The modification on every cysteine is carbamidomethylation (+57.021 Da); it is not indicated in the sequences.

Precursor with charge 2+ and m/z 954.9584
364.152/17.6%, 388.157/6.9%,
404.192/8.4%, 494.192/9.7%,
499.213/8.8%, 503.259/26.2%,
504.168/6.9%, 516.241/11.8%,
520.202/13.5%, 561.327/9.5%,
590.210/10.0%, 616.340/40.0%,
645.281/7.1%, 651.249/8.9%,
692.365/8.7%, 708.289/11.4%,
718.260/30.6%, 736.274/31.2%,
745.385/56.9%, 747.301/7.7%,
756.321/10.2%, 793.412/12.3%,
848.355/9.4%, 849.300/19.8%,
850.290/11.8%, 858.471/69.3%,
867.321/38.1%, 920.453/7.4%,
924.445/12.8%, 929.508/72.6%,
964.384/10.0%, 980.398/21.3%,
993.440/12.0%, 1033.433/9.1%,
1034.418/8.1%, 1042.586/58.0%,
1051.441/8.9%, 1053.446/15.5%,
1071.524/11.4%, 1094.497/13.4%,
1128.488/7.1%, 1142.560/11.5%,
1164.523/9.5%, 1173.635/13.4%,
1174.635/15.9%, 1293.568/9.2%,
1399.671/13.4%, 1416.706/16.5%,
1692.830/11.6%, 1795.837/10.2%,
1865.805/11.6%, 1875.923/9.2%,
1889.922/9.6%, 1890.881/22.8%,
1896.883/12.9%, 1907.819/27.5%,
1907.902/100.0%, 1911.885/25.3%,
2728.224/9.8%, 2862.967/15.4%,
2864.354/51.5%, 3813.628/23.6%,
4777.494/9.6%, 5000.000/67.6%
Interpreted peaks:
ion	m/z
y3	404.19
y4	503.26
y5	616.34
y6	745.39
y7	858.47
y8	929.51
y9	1042.59
y10	1173.64
y12	1416.71
y14	1692.83
b3	364.15
b6	736.27
b7	867.32
b8	980.40
b9	1051.44
b10	1164.52
b11	1293.57
y12-NH3	1399.67
b5-NH3	590.21
b6-H2O	718.26
b7-H2O	849.30
b7-NH3	850.29
b9-H2O	1033.43
b9-NH3	1034.42
a6	708.29
int(EFEN)	520.20
y10 13C	1174.64
Ranked matches:
1) SEFENEMLALELVNDR - 99%
Mods: none
Chemical formula: C81H129N21O30S
Theoretical neutral mass: 1907.8935 Da
Explained intensity: 51%
Bond coverage: 11 of 15
Observed mass: 1907.902 Da
Order taken from the database: S1-E2, N5-E6, N14-R16

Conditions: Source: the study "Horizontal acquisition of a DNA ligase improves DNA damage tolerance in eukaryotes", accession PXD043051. Sample origin: Adineta vaga. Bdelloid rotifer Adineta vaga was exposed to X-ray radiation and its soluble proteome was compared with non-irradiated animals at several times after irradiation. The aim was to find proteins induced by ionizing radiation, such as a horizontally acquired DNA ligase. Experimental condition: material: whole animal soluble protein extract. The peptides result from digestion with trypsin. What were the spectra measured on? timsTOF Pro.